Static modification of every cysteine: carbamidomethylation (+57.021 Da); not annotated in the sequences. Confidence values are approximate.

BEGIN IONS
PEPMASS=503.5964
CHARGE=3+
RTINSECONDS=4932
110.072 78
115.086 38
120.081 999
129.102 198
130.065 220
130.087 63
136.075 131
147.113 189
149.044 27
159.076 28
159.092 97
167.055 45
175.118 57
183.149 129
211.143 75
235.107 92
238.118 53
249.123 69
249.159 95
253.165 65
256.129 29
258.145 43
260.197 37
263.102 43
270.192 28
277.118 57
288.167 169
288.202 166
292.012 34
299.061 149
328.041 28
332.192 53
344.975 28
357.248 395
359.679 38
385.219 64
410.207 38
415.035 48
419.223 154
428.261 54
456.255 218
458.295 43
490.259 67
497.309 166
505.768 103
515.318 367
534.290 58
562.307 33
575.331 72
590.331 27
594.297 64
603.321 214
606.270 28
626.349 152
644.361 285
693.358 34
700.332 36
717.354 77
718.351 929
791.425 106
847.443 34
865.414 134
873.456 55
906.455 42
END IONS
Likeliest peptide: IRDAFDFEGTPIK, probability 0.99
PTMs: none | Calculated monoisotopic mass: 1507.7671 Da | Matched intensity: 71% | Bond coverage: 11 of 12 | Protein: GTPase Der (engA, A0ABN3ZB85) | Observed mass: 1507.767 Da | Order not fixed by the main ion series: I1-R2
Ion assignments:
147.11: y1
260.20: y2
357.25: y3
458.30: y4
515.32: y5
644.36: y6
791.43: y7
906.46: y8
270.19: b2
385.22: b3
456.26: b4
603.32: b5
718.35: b6
359.68: b6++
865.41: b7
129.10: y1-H2O
130.09: y1-NH3
497.31: y5-H2O
249.16: y5-H2O++
626.35: y6-H2O
253.17: b2-NH3
428.26: a4
575.33: a5
159.08: int. GT
183.15: int. PI-CO
211.14: int. PI
235.11: int. FD-CO
238.12: int. GTP-H2O
249.12: int. FE-CO
256.13: int. GTP
263.10: int. FD
277.12: int. FE
120.08: imm F

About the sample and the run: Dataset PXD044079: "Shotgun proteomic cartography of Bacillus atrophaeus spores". Organism(s): Bacillus atrophaeus ATCC 9372. Sample details: strain: ATCC 9372; material: spores; extract: SDS-PAGE single band, trypsin digest. Peptides were produced with trypsin as the protease. MS instrument: Q Exactive HF.